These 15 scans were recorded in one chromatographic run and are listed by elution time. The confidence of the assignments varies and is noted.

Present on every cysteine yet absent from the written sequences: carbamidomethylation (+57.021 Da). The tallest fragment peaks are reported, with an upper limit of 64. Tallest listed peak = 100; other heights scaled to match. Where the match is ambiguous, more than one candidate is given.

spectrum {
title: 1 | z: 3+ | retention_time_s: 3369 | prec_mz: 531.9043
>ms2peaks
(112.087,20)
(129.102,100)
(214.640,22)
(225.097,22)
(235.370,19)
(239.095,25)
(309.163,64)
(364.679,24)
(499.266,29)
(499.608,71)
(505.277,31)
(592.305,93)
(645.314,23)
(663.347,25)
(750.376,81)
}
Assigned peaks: 505.277 [y4+], 592.305 [y5+], 663.347 [y6+], 750.376 [y7+], 225.097 [b2+], 645.314 [b6-H3PO4+], 112.087 [Imm-R-NH3]
Proposed peptides:
#1 SHTHS(+79.97)ITSASTQTR - 45%
#2 SHT(+79.97)HSITSASTQTR - 30%
#3 S(+79.97)HTHSITSASTQTR - 10%
Localization is not certain.

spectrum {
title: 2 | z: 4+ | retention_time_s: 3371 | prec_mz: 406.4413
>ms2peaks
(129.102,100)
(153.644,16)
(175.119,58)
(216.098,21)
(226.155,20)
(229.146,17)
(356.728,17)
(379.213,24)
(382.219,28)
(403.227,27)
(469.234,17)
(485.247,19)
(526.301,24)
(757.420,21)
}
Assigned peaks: 175.119 [y1+], 403.227 [y3+], 757.420 [y6+], 379.213 [y6++], 216.098 [b2+], 526.301 [y9-H3PO4++], 226.155 [internal PK]
Proposed peptides:
#1 TNEEPKS(+79.97)PEKVER - 90%

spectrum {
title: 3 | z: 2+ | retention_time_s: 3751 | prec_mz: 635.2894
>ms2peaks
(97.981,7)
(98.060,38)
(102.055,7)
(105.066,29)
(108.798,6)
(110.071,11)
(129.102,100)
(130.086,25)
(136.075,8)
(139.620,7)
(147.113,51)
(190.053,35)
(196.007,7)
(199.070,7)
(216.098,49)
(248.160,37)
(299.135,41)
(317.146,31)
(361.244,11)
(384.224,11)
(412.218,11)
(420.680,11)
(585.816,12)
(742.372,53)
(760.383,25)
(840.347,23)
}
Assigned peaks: 147.113 [y1+], 248.160 [y2+], 840.347 [y8+], 420.680 [y8++], 216.098 [b2+], 317.146 [b3+], 129.102 [y1-H2O+], 130.086 [y1-NH3+], 742.372 [y8-H3PO4+], 199.070 [b2-NH3+], 299.135 [b3-H2O+], 412.218 [b4-H2O+], 102.055 [Imm-E]
Proposed peptides:
#1 SQTLPAEGS(+79.97)ATK - 90%

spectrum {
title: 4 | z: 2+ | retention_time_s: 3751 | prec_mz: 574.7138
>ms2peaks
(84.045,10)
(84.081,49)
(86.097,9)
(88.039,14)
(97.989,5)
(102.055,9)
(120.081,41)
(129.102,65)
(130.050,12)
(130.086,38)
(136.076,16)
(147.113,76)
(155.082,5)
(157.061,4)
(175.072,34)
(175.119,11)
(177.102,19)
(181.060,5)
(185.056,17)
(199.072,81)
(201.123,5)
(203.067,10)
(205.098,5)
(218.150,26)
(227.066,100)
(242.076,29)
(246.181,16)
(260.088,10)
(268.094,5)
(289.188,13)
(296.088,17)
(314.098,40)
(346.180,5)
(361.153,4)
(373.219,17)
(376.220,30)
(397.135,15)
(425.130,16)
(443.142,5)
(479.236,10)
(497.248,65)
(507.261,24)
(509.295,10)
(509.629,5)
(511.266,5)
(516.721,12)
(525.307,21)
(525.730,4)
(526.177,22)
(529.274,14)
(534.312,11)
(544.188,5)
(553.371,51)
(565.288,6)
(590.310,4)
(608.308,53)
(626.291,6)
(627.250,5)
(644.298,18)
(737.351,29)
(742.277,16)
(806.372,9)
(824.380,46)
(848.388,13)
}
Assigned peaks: 147.113 [y1+], 218.150 [y2+], 289.188 [y3+], 376.220 [y4+], 507.261 [y5+], 608.308 [y6+], 737.351 [y7+], 824.380 [y8+], 129.102 [y1-H2O+], 130.086 [y1-NH3+], 201.123 [y2-NH3+], 806.372 [y8-H2O+], 227.066 [b2-H3PO4+], 314.098 [b3-H3PO4+], 443.142 [b4-H3PO4+], 544.188 [b5-H3PO4+], 525.730 [precursor-H3PO4++], 361.153 [internal MSAA], 84.045 [Imm-E-H2O], 84.081 [Imm-K-NH3], 88.039 [Imm-D], 102.055 [Imm-E]
Proposed peptides:
#1 (+42.01)-S(+79.97)DSETMSAAK - 95%

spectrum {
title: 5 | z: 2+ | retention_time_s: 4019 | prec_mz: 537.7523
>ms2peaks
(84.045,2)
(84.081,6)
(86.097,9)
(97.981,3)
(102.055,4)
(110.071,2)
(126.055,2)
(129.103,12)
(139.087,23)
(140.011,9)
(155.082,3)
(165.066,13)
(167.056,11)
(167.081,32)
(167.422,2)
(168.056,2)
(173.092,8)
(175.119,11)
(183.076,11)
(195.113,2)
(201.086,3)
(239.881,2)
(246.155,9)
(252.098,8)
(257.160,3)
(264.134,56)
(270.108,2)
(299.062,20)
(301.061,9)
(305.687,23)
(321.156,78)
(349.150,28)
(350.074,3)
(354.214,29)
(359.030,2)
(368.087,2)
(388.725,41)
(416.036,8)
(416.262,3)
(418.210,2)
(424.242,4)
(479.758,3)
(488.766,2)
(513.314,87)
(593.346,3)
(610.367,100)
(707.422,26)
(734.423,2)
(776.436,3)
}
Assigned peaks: 175.119 [y1+], 246.155 [y2+], 416.262 [y4+], 513.314 [y5+], 257.160 [y5++], 610.367 [y6+], 305.687 [y6++], 707.422 [y7+], 354.214 [y7++], 201.086 [b2+], 368.087 [b3+], 593.346 [y6-NH3+], 776.436 [y8-H3PO4+], 388.725 [y8-H3PO4++], 424.242 [y9-H3PO4++], 183.076 [b2-H2O+], 270.108 [b3-H3PO4+], 350.074 [b3-H2O+], 102.055 [a1+], 173.092 [a2+], 488.766 [precursor-H3PO4++], 155.082 [internal PG], 195.113 [internal PP], 84.045 [Imm-E-H2O], 86.097 [Imm-L/I]
Proposed peptides:
#1 EAS(+79.97)PPPGLAR - 99%

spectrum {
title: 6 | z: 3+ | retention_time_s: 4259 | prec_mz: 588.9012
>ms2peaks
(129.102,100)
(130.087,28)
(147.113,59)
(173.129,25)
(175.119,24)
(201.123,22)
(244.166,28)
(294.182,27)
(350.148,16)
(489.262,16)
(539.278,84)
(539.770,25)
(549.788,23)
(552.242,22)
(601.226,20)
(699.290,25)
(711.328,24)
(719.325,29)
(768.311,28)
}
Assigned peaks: 147.113 [y1+], 294.182 [y2+], 539.278 [y5+], 711.328 [y7+], 601.226 [y11++], 699.290 [y13++], 201.123 [b2+], 129.102 [y1-H2O+], 130.087 [y1-NH3+], 552.242 [y11-H3PO4++], 173.129 [a2+]
Proposed peptides:
#1 ISS(+79.97)PVHS(+79.97)DAGDASSFK - 85%

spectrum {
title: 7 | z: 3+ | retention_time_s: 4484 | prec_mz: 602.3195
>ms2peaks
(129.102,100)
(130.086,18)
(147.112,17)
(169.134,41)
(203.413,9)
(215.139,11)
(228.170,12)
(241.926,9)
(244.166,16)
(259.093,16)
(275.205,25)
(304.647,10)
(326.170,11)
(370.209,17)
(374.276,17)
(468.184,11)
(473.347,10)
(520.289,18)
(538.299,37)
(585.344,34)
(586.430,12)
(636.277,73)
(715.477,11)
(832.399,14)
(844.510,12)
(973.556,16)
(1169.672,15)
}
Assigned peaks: 147.112 [y1+], 275.205 [y2+], 374.276 [y3+], 473.347 [y4+], 586.430 [y5+], 715.477 [y6+], 844.510 [y7+], 973.556 [y8+], 1169.672 [y10+], 585.344 [y10++], 468.184 [b4+], 636.277 [b6+], 832.399 [b8+], 129.102 [y1-H2O+], 130.086 [y1-NH3+], 370.209 [b4-H3PO4+], 538.299 [b6-H3PO4+], 228.170 [internal VK], 259.093 [internal EE], 326.170 [internal PVE]
Proposed peptides:
#1 KAST(+79.97)PAPVEEEIVVKK - 60%
#2 KAS(+79.97)TPAPVEEEIVVKK - 35%
Localization is not certain.

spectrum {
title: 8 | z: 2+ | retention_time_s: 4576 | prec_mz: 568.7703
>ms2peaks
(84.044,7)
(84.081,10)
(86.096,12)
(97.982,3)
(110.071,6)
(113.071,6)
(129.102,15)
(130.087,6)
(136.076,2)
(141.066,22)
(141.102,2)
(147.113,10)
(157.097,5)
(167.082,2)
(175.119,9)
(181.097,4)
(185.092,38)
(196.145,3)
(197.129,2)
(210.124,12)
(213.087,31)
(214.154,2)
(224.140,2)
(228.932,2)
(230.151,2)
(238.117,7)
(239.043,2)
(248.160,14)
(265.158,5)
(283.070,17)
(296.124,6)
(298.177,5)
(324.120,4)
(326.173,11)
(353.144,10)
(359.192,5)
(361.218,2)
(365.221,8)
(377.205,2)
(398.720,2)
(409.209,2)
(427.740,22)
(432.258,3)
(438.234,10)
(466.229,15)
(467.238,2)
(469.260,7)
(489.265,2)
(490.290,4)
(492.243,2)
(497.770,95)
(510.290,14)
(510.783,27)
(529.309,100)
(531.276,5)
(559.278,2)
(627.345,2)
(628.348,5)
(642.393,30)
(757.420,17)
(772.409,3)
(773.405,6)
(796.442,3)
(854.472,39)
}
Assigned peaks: 175.119 [y1+], 361.218 [y3+], 432.258 [y4+], 529.309 [y5+], 265.158 [y5++], 642.393 [y6+], 757.420 [y7+], 854.472 [y8+], 427.740 [y8++], 283.070 [b2+], 469.260 [y9-H3PO4++], 185.092 [b2-H3PO4+], 213.087 [internal PD], 326.173 [internal PDI], 86.096 [Imm-L/I]
Proposed peptides:
#1 TT(+79.97)PDIPASVR - 85%
#2 T(+79.97)TPDIPASVR - 10%
Localization is not certain.

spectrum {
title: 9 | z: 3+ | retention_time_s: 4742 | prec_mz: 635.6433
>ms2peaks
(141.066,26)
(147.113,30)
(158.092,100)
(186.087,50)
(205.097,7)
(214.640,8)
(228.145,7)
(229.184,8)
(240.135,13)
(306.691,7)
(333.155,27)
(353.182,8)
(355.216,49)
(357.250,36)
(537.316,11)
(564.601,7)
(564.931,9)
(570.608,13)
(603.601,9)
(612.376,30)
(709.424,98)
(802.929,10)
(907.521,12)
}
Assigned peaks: 147.113 [y1+], 357.250 [y3+], 612.376 [y6+], 306.691 [y6++], 709.424 [y7+], 355.216 [y7++], 907.521 [y9+], 186.087 [b2+], 333.155 [b3+], 158.092 [a2+], 205.097 [internal FG], 353.182 [internal PPSA]
Proposed peptides:
#1 NAFGEKPSS(+79.97)PTPPSAPLK - 70%
#2 NAFGEKPS(+79.97)SPTPPSAPLK - 15%
Localization is not certain.

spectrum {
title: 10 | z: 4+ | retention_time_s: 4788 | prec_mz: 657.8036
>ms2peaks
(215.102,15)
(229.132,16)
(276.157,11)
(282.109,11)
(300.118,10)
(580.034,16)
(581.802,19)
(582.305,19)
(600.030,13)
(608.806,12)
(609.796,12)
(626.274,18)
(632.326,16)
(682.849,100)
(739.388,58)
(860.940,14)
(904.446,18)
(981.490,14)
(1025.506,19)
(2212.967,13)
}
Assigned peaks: 276.157 [y2+], 581.802 [y9++], 632.326 [y10++], 682.849 [y11++], 739.388 [y12++], 860.940 [y14++], 904.446 [y15++], 981.490 [y17++], 215.102 [b2+], 626.274 [b7-H3PO4+], 282.109 [internal PSD-H2O], 300.118 [internal PSD], 582.305 [y9++ M+1]
Proposed peptides:
#1 VDS(+79.97)PTSGPSDQLTTHDLDRHIEK - 60%
#2 VDSPTS(+79.97)GPSDQLTTHDLDRHIEK - 20%
#3 VDSPT(+79.97)SGPSDQLTTHDLDRHIEK - 10%
Localization is not certain.

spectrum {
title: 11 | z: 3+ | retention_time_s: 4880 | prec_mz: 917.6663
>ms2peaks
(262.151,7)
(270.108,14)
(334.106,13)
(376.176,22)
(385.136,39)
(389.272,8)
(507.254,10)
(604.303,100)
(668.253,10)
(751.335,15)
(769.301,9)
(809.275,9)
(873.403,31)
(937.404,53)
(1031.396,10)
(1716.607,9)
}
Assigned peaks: 262.151 [y2+], 507.254 [y5+], 604.303 [y6+], 751.335 [y7+], 376.176 [y7++], 937.404 [y9+], 270.108 [b3+], 385.136 [b4+], 668.253 [b7+], 769.301 [b8+], 1031.396 [b10+], 873.403 [y9-CH4SO+], 1716.607 [b17-H3PO4+], 334.106 [internal GEM(+15.99)]
Proposed peptides:
#1 DPGDPDATFDDGDDS(+79.97)DVGEM(+15.99)PSSASR - 90%

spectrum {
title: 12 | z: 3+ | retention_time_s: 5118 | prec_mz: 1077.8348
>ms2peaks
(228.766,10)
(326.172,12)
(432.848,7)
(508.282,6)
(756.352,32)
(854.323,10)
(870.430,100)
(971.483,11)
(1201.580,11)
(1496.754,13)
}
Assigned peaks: 870.430 [y8+], 971.483 [y9+], 1201.580 [y11+], 1496.754 [y14+], 854.323 [b7+], 756.352 [b7-H3PO4+], 326.172 [internal PVE]
Proposed peptides:
#1 KSES(+79.97)ENVPAASETPVEPVVETTPPASENQK - 30%
#2 KS(+79.97)ESENVPAASETPVEPVVETTPPASENQK - 30%
Localization is not certain.

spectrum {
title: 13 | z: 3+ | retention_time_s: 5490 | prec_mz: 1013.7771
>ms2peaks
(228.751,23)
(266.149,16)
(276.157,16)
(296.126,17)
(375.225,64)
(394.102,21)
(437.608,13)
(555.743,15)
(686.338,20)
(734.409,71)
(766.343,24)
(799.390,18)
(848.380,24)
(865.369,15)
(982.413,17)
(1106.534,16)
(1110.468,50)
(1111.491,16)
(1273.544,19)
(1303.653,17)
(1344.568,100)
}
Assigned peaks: 276.157 [y2+], 375.225 [y3+], 734.409 [y6+], 1106.534 [y9+], 848.380 [y14++], 766.343 [b7+], 982.413 [b9+], 1110.468 [b10+], 555.743 [b10++], 1273.544 [b11+], 1344.568 [b12+], 686.338 [y12-H3PO4++], 799.390 [y14-H3PO4++], 394.102 [internal PES(+79.97)]
Proposed peptides:
#1 SPSEHDISEQYAPES(+79.97)PVEQDPYVVEK - 90%

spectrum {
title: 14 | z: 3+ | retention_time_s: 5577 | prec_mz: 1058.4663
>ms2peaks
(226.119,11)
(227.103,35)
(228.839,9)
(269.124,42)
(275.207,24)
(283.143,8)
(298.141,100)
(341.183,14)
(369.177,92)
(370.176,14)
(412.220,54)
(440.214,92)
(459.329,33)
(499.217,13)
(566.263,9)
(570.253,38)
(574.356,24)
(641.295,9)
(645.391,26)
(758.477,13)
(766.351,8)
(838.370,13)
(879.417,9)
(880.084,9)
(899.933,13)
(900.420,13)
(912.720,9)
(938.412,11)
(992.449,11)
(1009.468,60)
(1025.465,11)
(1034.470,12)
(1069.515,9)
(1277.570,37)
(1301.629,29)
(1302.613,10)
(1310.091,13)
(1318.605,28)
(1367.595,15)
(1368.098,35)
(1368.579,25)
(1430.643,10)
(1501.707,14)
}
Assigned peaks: 275.207 [y2+], 459.329 [y4+], 574.356 [y5+], 645.391 [y6+], 758.477 [y7+], 1367.595 [y26++], 298.141 [b3+], 369.177 [b4+], 440.214 [b5+], 938.412 [b10+], 1009.468 [b11+], 1277.570 [b14+], 1301.629 [y12-H3PO4+], 1501.707 [y14-H3PO4+], 1318.605 [y26-H3PO4++], 341.183 [a4+], 412.220 [a5+], 226.119 [internal PQ], 227.103 [internal PE], 269.124 [internal PGN], 499.217 [internal PQGSE], 570.253 [internal PQGSEA], 1368.098 [y26++ M+1]
Proposed peptides:
#1 APEAAPQGSEAPGNPAEAEDS(+79.97)DEDIADALKK - 90%

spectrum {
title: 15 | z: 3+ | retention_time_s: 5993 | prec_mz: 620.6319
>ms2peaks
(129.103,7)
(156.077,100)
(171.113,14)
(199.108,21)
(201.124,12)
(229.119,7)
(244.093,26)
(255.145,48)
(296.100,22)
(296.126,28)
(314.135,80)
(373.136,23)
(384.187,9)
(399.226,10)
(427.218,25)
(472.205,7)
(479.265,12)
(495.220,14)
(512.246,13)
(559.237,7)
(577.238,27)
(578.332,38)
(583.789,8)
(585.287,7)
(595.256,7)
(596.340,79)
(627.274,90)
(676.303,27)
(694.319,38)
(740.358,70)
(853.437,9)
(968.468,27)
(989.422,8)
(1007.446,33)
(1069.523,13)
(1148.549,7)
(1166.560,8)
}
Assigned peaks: 156.077 [y1+], 255.145 [y2+], 384.187 [y3+], 512.246 [y4+], 627.274 [y5+], 314.135 [y5++], 740.358 [y6+], 853.437 [y7+], 427.218 [y7++], 968.468 [y8+], 1069.523 [y9+], 1166.560 [y10+], 583.789 [y10++], 296.100 [b2+], 595.256 [b5+], 694.319 [b6+], 1007.446 [b9+], 495.220 [y4-NH3+], 1148.549 [y10-H2O+], 577.238 [b5-H2O+], 596.340 [b6-H3PO4+], 676.303 [b6-H2O+], 989.422 [b9-H2O+], 171.113 [internal PT-CO], 199.108 [internal PT], 201.124 [internal TV], 229.119 [internal DL], 244.093 [internal DQ], 373.136 [internal DQE], 399.226 [internal PTTV], 472.205 [internal DQEV]
Proposed peptides:
#1 KS(+79.97)PTTVPTDLLDQEVH - 95%

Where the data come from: The origin of the sample is Caenorhabditis elegans. Conditions of this sample: material: whole animals, neuronal proteins labelled by TurboID; genotype: pan-neuronal pkc-1(A160E) gain of function; pan-neuronal TurboID; time: young adult; extract: streptavidin-enriched proteins, phosphopeptides. The proteins were cleaved with trypsin. MS2 spectra: HCD, acquired on Q Exactive HF.